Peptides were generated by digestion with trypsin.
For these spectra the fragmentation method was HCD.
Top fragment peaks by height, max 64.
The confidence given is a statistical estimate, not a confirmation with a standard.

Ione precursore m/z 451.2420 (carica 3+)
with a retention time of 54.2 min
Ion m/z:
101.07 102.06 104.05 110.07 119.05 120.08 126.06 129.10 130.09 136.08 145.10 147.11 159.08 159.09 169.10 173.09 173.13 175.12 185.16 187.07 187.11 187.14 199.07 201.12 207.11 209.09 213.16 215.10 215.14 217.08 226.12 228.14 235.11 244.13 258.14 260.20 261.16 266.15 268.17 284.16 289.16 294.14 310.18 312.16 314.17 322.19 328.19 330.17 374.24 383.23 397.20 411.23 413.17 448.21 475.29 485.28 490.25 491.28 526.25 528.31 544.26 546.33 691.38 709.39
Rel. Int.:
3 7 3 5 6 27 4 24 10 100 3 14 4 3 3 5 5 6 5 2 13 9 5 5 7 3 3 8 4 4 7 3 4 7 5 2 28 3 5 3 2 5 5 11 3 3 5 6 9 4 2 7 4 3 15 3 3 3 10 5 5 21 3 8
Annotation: y1 147.11, y2 261.16, y3 374.24, y4 475.29, y5 546.33, y6 709.39, b2 217.08, b3 330.17, b5 544.26, y1-H2O 129.10, y1-NH3 130.09, y2-NH3 244.13, y5-H2O 528.31, y6-H2O 691.38, b2-H2O 199.07, b3-H2O 312.16, b4-H2O 411.23, b5-H2O 526.25, a1 102.06, int(AT-CO) 145.10, int(AT) 173.09, int(SI-CO) 173.13, int(IV-CO) 185.16, int(VD-CO) 187.11, int(TI-CO) 187.14, int(SI) 201.12, int(YA-CO) 207.11, int(IV) 213.16, int(VD) 215.10, int(TI) 215.14, int(IN) 228.14, int(YA) 235.11, int(VDV) 314.17, int(IVD) 328.19, imm. Y 136.08
Peptide matches:
1. ESIVDVYATINK (99%)
Modified residues: none
Elemental formula: C60H98N14O21
Error: +0.8 ppm
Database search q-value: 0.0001
Neutral mass: 1350.704 Da
Order taken from the database: E1-S2, V4-D5